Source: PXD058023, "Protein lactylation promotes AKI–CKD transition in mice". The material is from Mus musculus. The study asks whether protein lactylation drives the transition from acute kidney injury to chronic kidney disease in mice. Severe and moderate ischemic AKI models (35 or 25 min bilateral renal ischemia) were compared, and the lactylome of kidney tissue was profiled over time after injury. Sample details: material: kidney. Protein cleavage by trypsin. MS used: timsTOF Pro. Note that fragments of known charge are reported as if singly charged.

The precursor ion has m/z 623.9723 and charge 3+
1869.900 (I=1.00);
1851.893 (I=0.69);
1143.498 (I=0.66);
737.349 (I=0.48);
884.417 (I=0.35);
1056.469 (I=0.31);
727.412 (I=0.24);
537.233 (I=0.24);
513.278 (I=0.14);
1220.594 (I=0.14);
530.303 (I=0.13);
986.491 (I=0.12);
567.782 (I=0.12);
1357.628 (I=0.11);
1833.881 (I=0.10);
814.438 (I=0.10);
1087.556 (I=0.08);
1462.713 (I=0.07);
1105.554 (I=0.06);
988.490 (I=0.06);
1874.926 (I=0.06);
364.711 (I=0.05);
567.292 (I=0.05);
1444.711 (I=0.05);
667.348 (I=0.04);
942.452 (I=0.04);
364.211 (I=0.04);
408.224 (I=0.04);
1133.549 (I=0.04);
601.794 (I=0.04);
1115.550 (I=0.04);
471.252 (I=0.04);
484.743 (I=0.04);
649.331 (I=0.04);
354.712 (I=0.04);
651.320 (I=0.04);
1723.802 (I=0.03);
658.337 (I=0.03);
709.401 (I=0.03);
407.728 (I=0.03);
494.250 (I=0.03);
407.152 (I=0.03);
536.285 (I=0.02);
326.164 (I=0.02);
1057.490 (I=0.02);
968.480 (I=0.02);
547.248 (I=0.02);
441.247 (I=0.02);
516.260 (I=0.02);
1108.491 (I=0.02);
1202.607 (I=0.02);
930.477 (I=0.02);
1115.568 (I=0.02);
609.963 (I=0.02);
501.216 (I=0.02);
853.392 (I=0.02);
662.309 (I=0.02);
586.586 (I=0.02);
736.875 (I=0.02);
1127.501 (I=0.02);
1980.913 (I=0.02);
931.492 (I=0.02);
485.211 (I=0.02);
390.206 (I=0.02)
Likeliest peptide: RQDIK(+86.04)SDGFSIETC(+57.02)K (probable)
Precursor error: +0.7 ppm | Share of listed intensity explained: 68% | Backbone bonds with an ion: 9 of 14 | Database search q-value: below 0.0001 | Protein's organism: Mus musculus
Fragment matches:
y4+: 537.23
y6+ +SI: 737.35
y7+ +F: 884.42
y9+ +DG: 1056.47
y10+ +S: 1143.50
y11+ +K(+86.04): 1357.63
b4+: 513.28
b5+ +K(+86.04): 727.41
b5++: 364.21
b6+ +S: 814.44
b6++: 407.73
b8+ +DG: 986.49
b9+ +F: 1133.55
b9++: 567.29
b10+ +S: 1220.59
b11++ +I: 667.35
b12+ +E: 1462.71
b14+ +TC(+57.02): 1723.80
b5-H2O+: 709.40
b8-H2O+: 968.48
b8-H2O++: 484.74
b9-H2O+: 1115.55
b10-H2O++: 601.79
b11-H2O++: 658.34
b12-H2O+: 1444.71
b14-H2O++: 853.39
p+: 1869.90